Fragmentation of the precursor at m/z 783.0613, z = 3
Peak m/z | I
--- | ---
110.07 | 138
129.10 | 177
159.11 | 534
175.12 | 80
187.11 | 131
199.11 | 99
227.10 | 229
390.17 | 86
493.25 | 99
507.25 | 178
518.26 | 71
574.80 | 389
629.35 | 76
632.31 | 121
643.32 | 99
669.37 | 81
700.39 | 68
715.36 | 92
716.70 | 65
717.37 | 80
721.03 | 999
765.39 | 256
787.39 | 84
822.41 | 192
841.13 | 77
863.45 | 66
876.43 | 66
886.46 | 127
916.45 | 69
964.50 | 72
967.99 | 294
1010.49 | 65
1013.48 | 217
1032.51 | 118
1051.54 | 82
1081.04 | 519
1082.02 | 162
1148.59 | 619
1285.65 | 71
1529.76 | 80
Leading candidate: SVPEYKNPFHPSTYAHFVAR
Confidence: confident
Modified residues: none; Theoretical neutral mass: 2346.1546 Da; Precursor mass error: +3.2 ppm; Cleavages seen: 14 of 19; Protein: ErfK/YbiS/YcfS/YnhG family protein (Amuc_0820, B2UQB8); Residues: 39-58; Taxon: Akkermansia muciniphila
Ion assignments: {"y1": 175.12, "y5": 629.35, "y6": 700.39, "y7": 863.45, "y8": 964.50, "y9": 1051.54, "y10": 1148.59, "y10++": 574.80, "y11": 1285.65, "y11++": 643.32, "y13": 1529.76, "y13++": 765.39, "y14++": 822.41, "y15++": 886.46, "y16++": 967.99, "y17++": 1032.51, "y18++": 1081.04, "y18+++": 721.03, "b2": 187.11, "a2": 159.11, "internal PE-CO": 199.11, "internal PE": 227.10, "internal PEY": 390.17, "internal PEYK": 518.26, "internal PEYKN": 632.31, "Imm-H": 110.07}

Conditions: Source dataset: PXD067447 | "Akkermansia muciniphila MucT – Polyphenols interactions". Sampled organism(s): Akkermansia muciniphila ATCC BAA-835. Sample conditions: strain: MucT (ATCC BAA-835); material: cells; medium: basal medium; treatment: vehicle control; time: 21 h. Proteolytic enzyme: trypsin. Run on Orbitrap Exploris 480, fragmented with HCD.